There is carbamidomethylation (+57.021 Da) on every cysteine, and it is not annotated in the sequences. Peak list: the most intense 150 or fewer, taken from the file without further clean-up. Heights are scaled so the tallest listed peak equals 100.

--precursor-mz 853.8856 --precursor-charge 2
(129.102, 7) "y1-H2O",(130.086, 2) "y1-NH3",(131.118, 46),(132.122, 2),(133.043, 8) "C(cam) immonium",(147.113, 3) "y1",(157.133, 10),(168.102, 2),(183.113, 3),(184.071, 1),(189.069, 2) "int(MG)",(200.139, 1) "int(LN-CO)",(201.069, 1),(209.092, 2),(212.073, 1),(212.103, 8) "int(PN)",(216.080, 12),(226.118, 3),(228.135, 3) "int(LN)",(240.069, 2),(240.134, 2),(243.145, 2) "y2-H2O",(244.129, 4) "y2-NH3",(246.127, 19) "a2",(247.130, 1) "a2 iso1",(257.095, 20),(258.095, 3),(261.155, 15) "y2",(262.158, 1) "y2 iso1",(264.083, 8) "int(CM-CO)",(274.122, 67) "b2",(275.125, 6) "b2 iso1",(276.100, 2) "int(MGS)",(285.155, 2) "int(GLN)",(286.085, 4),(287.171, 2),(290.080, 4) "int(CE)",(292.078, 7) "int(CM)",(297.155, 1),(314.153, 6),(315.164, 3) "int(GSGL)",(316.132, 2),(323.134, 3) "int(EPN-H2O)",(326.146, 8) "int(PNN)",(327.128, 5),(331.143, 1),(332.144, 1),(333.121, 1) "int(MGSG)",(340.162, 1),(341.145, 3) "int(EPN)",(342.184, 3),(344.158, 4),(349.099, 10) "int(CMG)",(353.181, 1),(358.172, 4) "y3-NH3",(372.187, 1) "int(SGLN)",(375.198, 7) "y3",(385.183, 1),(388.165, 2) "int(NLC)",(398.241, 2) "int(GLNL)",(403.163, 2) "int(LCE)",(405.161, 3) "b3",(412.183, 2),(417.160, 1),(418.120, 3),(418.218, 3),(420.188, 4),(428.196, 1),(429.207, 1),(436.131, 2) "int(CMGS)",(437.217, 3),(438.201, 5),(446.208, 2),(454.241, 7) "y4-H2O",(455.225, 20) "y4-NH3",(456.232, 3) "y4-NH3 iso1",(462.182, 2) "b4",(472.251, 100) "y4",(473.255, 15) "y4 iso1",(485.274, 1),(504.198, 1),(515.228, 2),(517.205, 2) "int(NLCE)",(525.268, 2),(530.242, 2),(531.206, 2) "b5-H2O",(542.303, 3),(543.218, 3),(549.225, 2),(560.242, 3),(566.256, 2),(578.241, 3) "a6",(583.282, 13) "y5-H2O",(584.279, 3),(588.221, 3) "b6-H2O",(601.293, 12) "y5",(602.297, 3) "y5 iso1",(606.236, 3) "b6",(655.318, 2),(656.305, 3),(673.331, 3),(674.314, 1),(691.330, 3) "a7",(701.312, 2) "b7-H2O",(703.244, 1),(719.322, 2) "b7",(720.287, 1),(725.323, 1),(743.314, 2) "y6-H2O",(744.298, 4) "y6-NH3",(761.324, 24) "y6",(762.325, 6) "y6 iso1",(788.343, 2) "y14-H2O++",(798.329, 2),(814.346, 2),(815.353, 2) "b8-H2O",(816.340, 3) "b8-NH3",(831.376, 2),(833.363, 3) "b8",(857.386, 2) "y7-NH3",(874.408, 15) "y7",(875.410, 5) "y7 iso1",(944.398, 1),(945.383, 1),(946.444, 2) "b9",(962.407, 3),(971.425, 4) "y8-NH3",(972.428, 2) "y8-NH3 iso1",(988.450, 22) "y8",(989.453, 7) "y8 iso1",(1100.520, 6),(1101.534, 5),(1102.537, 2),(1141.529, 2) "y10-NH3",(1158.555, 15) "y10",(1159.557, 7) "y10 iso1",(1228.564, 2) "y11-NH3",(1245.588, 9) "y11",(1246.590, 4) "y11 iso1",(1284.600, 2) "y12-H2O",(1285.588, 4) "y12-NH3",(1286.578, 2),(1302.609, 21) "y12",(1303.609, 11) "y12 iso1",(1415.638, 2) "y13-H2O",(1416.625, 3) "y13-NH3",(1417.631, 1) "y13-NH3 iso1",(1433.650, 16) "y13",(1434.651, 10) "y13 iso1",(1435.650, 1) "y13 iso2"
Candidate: LCMGSGLNLCEPNNK (99%)
Theoretical neutral mass: 1705.7586 Da
Precursor error: -1.1 ppm
Intensity explained: 73%
Backbone bonds with an ion: 13 of 14
Neutral mass: 1705.757 Da
Order not shown by the fragments: L1-C2

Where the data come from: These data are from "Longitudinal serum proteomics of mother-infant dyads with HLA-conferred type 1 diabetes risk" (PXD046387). Species sampled: Homo sapiens. Conditions of this sample: material: cord blood serum; clinical group: HLA-conferred type 1 diabetes risk; time: birth. Digestion: trypsin. Fragmentation was carried out by HCD, with Q Exactive HF as the instrument.